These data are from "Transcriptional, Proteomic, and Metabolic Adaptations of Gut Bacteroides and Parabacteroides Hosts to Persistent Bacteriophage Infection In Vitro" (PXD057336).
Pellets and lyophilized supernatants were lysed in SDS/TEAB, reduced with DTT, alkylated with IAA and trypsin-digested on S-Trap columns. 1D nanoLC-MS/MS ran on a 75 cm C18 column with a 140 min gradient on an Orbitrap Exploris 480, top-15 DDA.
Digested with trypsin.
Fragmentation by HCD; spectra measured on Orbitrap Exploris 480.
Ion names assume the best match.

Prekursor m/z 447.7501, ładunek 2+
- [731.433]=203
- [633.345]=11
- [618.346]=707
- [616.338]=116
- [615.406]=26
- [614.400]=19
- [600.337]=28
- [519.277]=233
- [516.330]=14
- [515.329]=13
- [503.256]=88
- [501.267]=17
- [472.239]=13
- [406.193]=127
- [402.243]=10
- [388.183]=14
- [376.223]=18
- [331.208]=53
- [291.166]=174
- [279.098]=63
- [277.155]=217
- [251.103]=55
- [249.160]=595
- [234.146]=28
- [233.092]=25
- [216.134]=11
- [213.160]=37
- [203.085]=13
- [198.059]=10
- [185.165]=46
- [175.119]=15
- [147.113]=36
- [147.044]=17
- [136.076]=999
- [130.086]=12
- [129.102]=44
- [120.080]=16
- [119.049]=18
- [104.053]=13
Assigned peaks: 147.113 = y1+ +K, 234.146 = y2+ +S, 291.166 = y3+ +G, 406.193 = y4+ +D, 519.277 = y5+ +L, 618.346 = y6+ +V, 731.433 = y7+ +L, 277.155 = b2+ +YL, 376.223 = b3+ +V, 129.102 = y1-H2O+, 130.086 = y1-NH3+, 216.134 = y2-H2O+, 388.183 = y4-H2O+, 501.267 = y5-H2O+, 600.337 = y6-H2O+, 249.160 = a2+, 185.165 = int. LV-CO, 213.160 = int. LV, 136.076 = Y immonium
Peptide: YLVLDGSK
Confidence: firm, 99%
Modified residues: none | Elemental formula: C41H67N9O13 | Precursor mass error: -0.2 ppm | Matched intensity: 85% | Cleavages seen: 7 of 7 | Neutral mass: 893.486 Da